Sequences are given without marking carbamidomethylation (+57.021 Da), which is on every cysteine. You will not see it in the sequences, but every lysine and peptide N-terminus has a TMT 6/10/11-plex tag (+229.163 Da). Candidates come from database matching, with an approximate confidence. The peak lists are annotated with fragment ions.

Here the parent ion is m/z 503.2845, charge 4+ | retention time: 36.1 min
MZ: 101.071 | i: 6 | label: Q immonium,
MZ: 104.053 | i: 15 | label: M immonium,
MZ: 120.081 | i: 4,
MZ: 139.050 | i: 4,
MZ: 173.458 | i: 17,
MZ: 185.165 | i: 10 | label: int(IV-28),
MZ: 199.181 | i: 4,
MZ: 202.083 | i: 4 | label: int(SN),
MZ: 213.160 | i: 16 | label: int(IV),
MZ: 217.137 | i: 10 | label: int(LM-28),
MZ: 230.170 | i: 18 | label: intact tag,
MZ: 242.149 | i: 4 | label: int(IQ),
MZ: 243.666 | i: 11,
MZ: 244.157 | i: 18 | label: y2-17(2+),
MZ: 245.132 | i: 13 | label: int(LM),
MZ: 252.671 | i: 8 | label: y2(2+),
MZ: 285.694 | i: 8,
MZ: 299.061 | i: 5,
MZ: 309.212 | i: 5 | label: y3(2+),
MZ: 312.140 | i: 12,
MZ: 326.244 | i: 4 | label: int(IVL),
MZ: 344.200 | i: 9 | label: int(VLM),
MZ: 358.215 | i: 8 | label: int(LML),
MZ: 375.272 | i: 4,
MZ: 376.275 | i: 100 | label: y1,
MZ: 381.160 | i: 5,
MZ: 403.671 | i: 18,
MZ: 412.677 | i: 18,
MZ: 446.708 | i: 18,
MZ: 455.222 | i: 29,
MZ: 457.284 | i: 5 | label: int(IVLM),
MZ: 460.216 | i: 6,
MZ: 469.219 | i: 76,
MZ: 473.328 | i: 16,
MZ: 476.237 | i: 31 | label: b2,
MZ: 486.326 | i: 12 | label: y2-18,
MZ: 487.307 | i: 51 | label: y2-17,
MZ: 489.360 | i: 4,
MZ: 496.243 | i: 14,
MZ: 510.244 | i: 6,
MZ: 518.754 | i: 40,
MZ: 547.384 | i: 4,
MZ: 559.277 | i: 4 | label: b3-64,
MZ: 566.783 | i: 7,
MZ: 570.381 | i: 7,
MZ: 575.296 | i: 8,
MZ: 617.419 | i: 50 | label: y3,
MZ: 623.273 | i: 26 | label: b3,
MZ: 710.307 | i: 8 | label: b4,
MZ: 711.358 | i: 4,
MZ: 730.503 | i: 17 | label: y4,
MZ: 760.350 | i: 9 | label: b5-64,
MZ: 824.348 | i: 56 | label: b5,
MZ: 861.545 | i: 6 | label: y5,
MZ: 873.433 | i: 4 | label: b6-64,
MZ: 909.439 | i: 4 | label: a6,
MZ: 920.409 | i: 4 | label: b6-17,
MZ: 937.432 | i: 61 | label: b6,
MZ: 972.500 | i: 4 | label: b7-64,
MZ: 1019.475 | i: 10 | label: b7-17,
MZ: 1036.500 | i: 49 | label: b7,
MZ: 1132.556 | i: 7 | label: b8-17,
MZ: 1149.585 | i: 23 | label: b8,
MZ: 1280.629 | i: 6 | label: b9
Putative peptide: MDM(ox)SNIVLMLIQK
Probability correct: 95%
PTMs: oxidation on M3
Molecular formula: C82[13C]8H158N18[15N]2O24S3
Calculated monoisotopic mass: 2009.1129 Da
Error: -2.0 ppm
Matched intensity: 67%
Bonds covered: 11 of 12
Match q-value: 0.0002
Taxon: Homo sapiens
Measured neutral mass: 2009.109 Da
Order not fixed by the main ion series: M1-D2

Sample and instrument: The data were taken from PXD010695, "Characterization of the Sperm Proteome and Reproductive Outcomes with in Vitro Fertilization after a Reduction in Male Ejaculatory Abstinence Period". Taxonomy: Homo sapiens. The sample: material: sperm from semen; clinical group: normal. The protein sample was treated with trypsin for digestion. Measured on Orbitrap Fusion (HCD).